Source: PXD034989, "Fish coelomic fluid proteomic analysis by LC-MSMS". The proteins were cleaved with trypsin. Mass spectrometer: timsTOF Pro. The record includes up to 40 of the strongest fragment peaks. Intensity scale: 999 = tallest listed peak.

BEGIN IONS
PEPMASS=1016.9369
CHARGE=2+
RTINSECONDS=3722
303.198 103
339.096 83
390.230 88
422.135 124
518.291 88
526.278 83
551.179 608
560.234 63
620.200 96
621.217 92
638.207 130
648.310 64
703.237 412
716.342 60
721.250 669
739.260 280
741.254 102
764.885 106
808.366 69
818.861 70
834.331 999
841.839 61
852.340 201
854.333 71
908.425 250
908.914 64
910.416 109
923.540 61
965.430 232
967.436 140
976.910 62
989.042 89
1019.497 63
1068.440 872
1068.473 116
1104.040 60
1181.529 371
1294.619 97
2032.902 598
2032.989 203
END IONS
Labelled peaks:
* 303.198 = y3
* 390.230 = y4
* 518.291 = y6
* 908.425 = y9
* 1068.440 = y10
* 1181.529 = y11
* 1294.619 = y12
* 422.135 = b3
* 551.179 = b4
* 638.207 = b5
* 739.260 = b6
* 852.340 = b7
* 965.430 = b8
* 620.200 = b5-18
* 721.250 = b6-18
* 834.331 = b7-18
Assignment: [-17.0265]-QYM[+15.9949]ESTLIC[+57.0215]TC[+57.0215]EGASGVK, probability 99%
Share of listed intensity explained: 64%
Order not shown by the fragments: Q1-M3, T10-E12, G13-A14, G16-K18